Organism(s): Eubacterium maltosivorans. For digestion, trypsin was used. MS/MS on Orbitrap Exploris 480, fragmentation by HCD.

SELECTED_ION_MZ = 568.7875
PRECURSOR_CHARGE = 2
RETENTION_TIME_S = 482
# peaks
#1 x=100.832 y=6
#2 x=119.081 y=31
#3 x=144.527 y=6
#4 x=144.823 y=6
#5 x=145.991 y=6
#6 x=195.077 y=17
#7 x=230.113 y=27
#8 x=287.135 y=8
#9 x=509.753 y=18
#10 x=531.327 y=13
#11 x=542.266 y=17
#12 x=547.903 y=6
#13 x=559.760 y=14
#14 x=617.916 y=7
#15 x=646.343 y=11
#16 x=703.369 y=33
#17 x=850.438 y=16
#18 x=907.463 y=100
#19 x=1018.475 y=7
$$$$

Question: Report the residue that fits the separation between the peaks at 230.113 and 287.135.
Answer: The gap is 57.022, which matches glycine (G), residue mass 57.021.

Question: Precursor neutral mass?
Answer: Applying (m/z − 1.00728) × 2 yields 1135.560 Da.

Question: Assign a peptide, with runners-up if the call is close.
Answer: TQGFGDEVKR
Estimated probability: 0.99

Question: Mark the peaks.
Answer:
230.11  b2
287.14  b3
509.75  y9-NH3^2+
531.33  y4
646.34  y5
703.37  y6
850.44  y7
907.46  y8

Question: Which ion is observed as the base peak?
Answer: The annotation at m/z 907.463 is y8, which stands for the last 8 residues (GFGDEVKR), charge 1+.

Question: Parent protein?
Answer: Glutamyl-tRNA(Gln) amidotransferase subunit A (gatA, A0A4P9CEA7), residues 348 to 357.

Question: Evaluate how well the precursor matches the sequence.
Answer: That is an error of -1.5 ppm, since the calculated m/z is 568.7884.

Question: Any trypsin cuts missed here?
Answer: After K9; 1 in total.